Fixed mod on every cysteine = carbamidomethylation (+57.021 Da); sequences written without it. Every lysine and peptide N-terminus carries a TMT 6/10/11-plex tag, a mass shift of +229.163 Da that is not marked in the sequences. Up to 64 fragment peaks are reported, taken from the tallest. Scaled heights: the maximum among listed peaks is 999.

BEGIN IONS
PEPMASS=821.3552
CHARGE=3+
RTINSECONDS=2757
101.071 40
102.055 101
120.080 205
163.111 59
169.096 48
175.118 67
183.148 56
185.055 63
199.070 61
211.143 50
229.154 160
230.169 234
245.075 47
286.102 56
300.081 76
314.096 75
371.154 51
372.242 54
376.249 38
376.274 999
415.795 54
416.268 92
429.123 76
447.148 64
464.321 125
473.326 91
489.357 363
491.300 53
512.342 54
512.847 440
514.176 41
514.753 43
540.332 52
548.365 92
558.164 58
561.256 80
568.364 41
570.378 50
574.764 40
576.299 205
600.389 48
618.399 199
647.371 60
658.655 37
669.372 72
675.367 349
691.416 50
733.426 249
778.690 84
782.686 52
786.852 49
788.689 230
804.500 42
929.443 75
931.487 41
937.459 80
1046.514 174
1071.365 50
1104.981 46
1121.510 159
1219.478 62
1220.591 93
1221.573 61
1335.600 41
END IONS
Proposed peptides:
1. SVCVFDS(ph)DVDS(ph)EDEIK (99%)
Mass error: +0.9 ppm
Intensity explained: 56%
Backbone bonds with an ion: 9 of 15
Organism: Danio rerio
Explained peaks:
* 102.06 = imm(E)
* 120.08 = imm(F)
* 230.17 = tag ion
* 245.08 = int(ED)
* 376.27 = y1
* 416.27 = b2
* 489.36 = y2
* 576.30 = b3
* 600.39 = y3-18
* 618.40 = y3
* 647.37 = a4
* 675.37 = b4
* 733.43 = y4
* 788.69 = parent-98^3
* 931.49 = y6-98
* 937.46 = b6
* 1046.51 = y7-98
* 1121.51 = b8-98
* 1219.48 = b8
* 1335.60 = b10-98

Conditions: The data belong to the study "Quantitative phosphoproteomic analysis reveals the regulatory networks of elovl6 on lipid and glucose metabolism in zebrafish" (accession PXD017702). The sample derives from Danio rerio. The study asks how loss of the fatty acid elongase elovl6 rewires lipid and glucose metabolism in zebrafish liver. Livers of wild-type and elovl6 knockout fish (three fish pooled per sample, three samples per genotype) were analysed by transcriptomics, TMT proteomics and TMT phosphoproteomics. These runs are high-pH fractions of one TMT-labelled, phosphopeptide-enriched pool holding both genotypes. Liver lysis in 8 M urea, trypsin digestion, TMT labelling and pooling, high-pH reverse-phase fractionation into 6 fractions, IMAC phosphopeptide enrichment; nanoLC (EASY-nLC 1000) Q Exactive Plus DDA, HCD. Experimental condition: material: liver; extract: IMAC phosphopeptide enrichment; tmt mix: wild type and elovl6 knockout livers. Digestion: trypsin. The instrument in this experiment was Q Exactive Plus; ions were fragmented by HCD.